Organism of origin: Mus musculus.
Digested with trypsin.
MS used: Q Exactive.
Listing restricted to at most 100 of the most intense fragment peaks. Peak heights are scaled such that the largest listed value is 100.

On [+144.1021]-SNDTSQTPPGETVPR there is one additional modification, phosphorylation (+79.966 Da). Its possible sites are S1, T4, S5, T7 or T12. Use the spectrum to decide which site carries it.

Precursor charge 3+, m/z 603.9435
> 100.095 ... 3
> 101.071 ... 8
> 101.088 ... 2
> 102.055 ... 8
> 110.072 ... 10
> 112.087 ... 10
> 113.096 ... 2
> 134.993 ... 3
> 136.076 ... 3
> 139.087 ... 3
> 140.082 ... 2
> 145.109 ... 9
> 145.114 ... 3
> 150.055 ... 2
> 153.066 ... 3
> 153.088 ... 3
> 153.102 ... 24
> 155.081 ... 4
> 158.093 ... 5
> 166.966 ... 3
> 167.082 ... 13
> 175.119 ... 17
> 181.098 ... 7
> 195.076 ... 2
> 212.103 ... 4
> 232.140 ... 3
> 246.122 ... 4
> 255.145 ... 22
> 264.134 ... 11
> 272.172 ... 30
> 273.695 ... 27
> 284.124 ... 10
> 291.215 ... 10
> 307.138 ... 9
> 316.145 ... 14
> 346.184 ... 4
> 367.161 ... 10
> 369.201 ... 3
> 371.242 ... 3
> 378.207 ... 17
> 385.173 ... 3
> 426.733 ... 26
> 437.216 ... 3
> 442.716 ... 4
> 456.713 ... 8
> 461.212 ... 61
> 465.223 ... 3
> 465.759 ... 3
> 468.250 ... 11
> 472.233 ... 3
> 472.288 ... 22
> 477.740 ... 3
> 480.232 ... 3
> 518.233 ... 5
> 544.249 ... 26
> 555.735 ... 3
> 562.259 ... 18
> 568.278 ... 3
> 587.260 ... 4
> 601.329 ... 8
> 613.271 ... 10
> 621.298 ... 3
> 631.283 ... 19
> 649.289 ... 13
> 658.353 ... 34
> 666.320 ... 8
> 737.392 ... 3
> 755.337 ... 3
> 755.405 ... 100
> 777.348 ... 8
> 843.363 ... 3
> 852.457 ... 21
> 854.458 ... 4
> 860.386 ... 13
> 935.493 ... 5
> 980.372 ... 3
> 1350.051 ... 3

The ion evidence from b5 at 649.289 and b6 at 777.348 matches a modified T7 and not a modification on S5. On the basis of b4 at 562.259, b5 at 649.289 and b6 at 777.348, the site that fits is T7, not T4. The observation of y8^2+ at 426.733, y6 at 658.353 and y7 at 755.405 is consistent with T7 and inconsistent with T12. The peptide is [+144.1021]-SNDTSQT[+79.9663]PPGETVPR; the site is T7.

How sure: 99%
What each peak is: 101.07 -> imm Q | 102.06 -> imm E | 112.09 -> imm R-17 | 145.11 -> tag ion | 155.08 -> internal PG | 158.09 -> y1-17 | 175.12 -> y1 | 232.14 -> b1 | 255.15 -> y2-17 | 272.17 -> y2 | 284.12 -> internal PGE | 346.18 -> b2 | 369.20 -> y7-18^2+ | 371.24 -> y3 | 378.21 -> y7^2+ | 385.17 -> internal PGET | 426.73 -> y8^2+ | 461.21 -> b3 | 468.25 -> y9-98^2+ | 472.29 -> y4 | 544.25 -> b4-18 | 562.26 -> b4 | 601.33 -> y5 | 621.30 -> a5 | 631.28 -> b5-18 | 649.29 -> b5 | 658.35 -> y6 | 737.39 -> y7-18 | 755.41 -> y7 | 777.35 -> b6 | 852.46 -> y8 | 860.39 -> b7-98 | 935.49 -> y9-98